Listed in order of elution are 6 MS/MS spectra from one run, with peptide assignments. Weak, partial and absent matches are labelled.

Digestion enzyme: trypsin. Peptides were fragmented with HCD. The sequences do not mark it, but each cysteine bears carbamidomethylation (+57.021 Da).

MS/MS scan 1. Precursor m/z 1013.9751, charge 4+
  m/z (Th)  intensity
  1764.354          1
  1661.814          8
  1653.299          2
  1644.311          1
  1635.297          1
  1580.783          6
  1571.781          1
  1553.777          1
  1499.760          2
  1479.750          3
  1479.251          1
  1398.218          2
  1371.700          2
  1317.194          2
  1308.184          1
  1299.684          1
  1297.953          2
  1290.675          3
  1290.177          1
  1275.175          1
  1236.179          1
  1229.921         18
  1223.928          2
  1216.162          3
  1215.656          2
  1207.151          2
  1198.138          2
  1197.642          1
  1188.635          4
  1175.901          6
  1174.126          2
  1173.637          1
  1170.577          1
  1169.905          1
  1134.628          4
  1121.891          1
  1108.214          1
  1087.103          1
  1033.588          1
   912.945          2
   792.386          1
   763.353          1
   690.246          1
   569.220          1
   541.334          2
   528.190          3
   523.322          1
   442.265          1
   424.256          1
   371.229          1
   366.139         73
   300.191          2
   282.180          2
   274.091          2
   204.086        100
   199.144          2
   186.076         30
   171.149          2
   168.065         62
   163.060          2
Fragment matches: -
Best match: none found

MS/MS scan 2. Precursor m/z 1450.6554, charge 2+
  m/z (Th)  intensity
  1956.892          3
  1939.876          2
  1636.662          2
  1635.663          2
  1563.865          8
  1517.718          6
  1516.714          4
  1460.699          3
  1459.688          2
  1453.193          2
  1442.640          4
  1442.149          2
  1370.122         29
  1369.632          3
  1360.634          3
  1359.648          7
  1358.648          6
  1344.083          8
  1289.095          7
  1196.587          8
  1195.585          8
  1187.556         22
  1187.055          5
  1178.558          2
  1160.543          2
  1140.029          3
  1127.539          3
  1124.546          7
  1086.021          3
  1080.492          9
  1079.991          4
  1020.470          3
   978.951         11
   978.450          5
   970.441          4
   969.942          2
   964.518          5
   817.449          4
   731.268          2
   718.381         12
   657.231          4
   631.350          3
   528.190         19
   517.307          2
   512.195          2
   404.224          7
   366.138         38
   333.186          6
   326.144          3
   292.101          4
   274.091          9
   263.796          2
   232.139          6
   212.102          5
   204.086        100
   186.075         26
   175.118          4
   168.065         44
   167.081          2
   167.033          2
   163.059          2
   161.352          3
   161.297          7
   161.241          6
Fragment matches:
m/z 175.118: y1
m/z 232.139: y2
m/z 333.186: y3
m/z 404.224: y4
m/z 517.307: y5
m/z 631.350: y6
m/z 718.381: y7
m/z 817.449: y8
m/z 964.518: y9
m/z 1124.546: y10
m/z 1195.585: y11
m/z 1358.648: y12
m/z 1459.688: y13
m/z 1516.714: y14
m/z 978.450: y18^2
m/z 1178.558: y11-NH3
m/z 969.942: y18-NH3^2
m/z 1020.470: y19-NH3^2
m/z 168.065: HexNAc-2H2O
m/z 186.075: HexNAc-H2O
m/z 204.086: HexNAc
m/z 366.138: HexHexNAc
m/z 528.190: Hex2HexNAc
m/z 1187.055: Y1^2
m/z 1369.632: Y3^2
m/z 212.102: PN internal
m/z 326.144: PNN internal
m/z 970.441: y18-NH3^2 iso1
m/z 978.951: y18^2 iso1
m/z 1196.587: y11 iso1
m/z 1359.648: y12 iso1
m/z 1460.699: y13 iso1
m/z 1517.718: y14 iso1
Best match: ITPNNNGTYACFVSNLATGR carrying about 730 Da of N-glycan of unsettled composition (high, 90%)

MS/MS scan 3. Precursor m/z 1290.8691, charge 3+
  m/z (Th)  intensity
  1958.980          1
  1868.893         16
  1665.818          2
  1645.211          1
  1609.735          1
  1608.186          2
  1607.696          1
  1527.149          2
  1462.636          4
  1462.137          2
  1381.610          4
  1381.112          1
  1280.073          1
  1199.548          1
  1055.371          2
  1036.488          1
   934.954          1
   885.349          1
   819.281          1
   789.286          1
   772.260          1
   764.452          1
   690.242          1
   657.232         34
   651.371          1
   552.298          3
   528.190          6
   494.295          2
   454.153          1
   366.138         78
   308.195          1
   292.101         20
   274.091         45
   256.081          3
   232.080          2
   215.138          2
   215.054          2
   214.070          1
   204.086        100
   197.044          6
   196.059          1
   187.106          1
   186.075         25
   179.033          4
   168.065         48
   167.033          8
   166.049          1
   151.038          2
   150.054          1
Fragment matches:
m/z 552.298: y4
m/z 651.371: y5
m/z 764.452: y6
m/z 789.286: b7
m/z 772.260: b7-NH3
m/z 885.349: b8-NH3
m/z 168.065: HexNAc-2H2O
m/z 186.075: HexNAc-H2O
m/z 204.086: HexNAc
m/z 274.091: NeuAc-H2O
m/z 292.101: NeuAc
m/z 366.138: HexHexNAc
m/z 528.190: Hex2HexNAc
m/z 657.232: HexHexNAcNeuAc
m/z 934.954: Y1^2
m/z 1036.488: Y2^2
m/z 1665.818: Y0
m/z 1868.893: Y1
Best match: DN(HexNAc4Hex5NeuAc2)ATEEEILVYLEK (high, 90%)
Elemental formula: C157H252N22O89; Mass error: -0.4 ppm

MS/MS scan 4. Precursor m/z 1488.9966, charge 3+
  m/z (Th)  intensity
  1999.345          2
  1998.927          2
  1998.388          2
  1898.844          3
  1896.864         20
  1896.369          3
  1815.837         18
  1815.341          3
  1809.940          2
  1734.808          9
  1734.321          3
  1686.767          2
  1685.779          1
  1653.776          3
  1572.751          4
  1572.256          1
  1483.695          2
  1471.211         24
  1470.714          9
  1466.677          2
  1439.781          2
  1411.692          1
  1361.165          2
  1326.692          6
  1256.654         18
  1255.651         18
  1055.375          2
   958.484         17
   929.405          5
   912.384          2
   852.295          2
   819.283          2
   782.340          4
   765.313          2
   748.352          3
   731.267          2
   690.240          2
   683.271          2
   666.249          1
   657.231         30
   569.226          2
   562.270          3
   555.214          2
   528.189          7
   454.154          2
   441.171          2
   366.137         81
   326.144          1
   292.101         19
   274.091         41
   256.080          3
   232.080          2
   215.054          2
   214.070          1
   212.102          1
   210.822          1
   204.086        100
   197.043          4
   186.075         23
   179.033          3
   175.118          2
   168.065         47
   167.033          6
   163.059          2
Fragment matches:
m/z 175.118: y1
m/z 562.270: y5
m/z 748.352: y6
m/z 958.484: y8
m/z 1255.651: y11
m/z 1326.692: y12
m/z 1439.781: y13
m/z 212.102: b2
m/z 326.144: b3
m/z 555.214: b5
m/z 683.271: b6
m/z 782.340: b7
m/z 929.405: b8
m/z 666.249: b6-NH3
m/z 765.313: b7-NH3
m/z 912.384: b8-NH3
m/z 168.065: HexNAc-2H2O
m/z 186.075: HexNAc-H2O
m/z 204.086: HexNAc
m/z 366.137: HexHexNAc
m/z 528.189: Hex2HexNAc
m/z 1470.714: Y1^2
m/z 1572.256: Y2^2
m/z 1815.341: Y5^2
m/z 441.171: PNND internal
m/z 569.226: PNNDQ internal
m/z 1256.654: y11 iso1
m/z 1471.211: Y1^2 iso1
m/z 1572.751: Y2^2 iso1
Best match: NPNNDQVFPNGTLAPSIPIWGGSWR plus an N-glycan near 1728 Da; its composition is open (high, 90%)

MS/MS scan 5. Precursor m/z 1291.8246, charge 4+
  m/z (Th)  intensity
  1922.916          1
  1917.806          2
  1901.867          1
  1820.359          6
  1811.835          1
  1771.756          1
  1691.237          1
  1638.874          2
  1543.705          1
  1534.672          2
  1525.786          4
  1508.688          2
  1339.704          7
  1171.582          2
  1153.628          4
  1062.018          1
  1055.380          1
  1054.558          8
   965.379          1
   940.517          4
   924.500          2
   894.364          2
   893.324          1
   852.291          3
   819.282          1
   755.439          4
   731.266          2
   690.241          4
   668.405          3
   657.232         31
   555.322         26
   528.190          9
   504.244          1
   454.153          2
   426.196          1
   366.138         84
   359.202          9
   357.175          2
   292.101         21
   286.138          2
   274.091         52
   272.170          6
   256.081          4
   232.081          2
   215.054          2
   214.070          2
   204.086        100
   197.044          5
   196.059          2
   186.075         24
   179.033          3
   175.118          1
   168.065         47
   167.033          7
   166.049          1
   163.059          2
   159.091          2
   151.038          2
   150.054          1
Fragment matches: -
Best match: unidentified

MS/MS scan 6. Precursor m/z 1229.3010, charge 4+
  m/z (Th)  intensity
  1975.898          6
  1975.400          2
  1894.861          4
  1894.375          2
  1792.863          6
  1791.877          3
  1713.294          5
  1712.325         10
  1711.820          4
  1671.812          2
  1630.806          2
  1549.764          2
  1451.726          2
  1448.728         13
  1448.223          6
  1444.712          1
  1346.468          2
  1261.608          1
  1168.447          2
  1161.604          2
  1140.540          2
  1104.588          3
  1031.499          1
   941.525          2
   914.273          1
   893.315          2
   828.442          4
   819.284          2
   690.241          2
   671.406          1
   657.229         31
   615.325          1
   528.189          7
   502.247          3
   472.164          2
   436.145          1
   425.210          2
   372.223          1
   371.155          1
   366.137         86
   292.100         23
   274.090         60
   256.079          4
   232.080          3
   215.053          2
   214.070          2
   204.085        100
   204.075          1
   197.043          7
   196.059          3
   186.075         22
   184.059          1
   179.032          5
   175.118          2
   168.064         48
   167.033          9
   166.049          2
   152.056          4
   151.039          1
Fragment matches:
m/z 175.118: y1
m/z 425.210: y3
m/z 502.247: b5
m/z 615.325: b6
m/z 828.442: b8
m/z 941.525: b9
m/z 1104.588: b10
m/z 1161.604: b11
m/z 1444.712: b14
m/z 371.155: b4-H2O
m/z 168.064: HexNAc-2H2O
m/z 186.075: HexNAc-H2O
m/z 204.085: HexNAc
m/z 274.090: NeuAc-H2O
m/z 292.100: NeuAc
m/z 366.137: HexHexNAc
m/z 528.189: Hex2HexNAc
m/z 657.229: HexHexNAcNeuAc
m/z 1448.223: Y1^2
m/z 1549.764: Y2^2
m/z 1711.820: Y4^2
m/z 1448.728: Y1^2 iso1
m/z 1712.325: Y4^2 iso1
Best match: SDSVILNVLYGPDAPTISPLNTSYR with an N-glycan of about 2222 Da, composition not settled (high, 90%)